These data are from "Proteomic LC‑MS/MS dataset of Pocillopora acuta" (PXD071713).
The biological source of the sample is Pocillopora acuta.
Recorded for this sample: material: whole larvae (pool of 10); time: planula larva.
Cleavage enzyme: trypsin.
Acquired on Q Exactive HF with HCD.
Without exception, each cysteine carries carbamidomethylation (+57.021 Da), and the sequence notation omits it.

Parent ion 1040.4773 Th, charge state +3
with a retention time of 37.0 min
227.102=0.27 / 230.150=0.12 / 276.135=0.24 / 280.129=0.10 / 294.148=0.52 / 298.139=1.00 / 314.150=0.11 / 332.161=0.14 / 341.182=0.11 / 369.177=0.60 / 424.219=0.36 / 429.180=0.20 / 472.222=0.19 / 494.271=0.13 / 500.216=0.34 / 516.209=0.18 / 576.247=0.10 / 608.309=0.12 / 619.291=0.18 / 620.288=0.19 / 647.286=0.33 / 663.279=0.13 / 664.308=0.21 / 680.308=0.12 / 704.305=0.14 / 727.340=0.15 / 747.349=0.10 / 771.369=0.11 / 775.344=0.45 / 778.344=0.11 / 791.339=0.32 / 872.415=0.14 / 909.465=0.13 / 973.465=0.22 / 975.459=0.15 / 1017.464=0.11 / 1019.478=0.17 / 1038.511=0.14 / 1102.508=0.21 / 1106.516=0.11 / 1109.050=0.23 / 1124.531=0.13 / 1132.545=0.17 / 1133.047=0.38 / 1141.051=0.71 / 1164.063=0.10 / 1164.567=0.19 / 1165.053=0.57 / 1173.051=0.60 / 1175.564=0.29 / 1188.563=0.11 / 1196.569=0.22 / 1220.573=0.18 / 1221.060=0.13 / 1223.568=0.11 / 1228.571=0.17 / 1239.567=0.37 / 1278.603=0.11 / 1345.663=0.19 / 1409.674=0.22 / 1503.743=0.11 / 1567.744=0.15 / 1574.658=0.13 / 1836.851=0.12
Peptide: APEAMFQPSFLGM(ox)ESAGIHETTYNSIM(ox)K (95%)
Modifications: oxidation on M13 and oxidation on M27; Calculated mass: 3118.4086 Da; Precursor error: +0.5 ppm; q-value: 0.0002; Order taken from the database: A1-E3, P8-E14, S15-A16, G17-I18, N24-I26, M27-K28
Interpreted peaks: 298.14 [b3], 1141.05 [y21-CH4SO 2+], 369.18 [b4], 1173.05 [y21 2+], 294.15 [y2], 775.34 [b7], 1239.57 [y10], 500.22 [b5], 647.29 [b6], 1175.56 [y10-CH4SO], 227.10 [internal PE], 276.14 [y2-H2O], 973.47 [y8], 1409.67 [y12], 1102.51 [y9], 429.18 [internal PEAM], 620.29 [y10 2+], 472.22 [a5], 619.29 [a6], 1228.57 [y22-NH3 2+], 1567.74 [y14], 872.42 [y7], 332.16 [internal PSF], 704.31 [internal PEAMFQ], 1038.51 [y9-CH4SO], 909.47 [y8-CH4SO], 1836.85 [y17-CH4SO], 608.31 [y5], 230.15 [y2-CH4SO], 1503.74 [y14-CH4SO], 341.18 [a4], 314.15 [internal PSF-H2O], 771.37 [y6], 280.13 [b3-H2O], 576.25 [internal PEAMF], 747.35 [a7]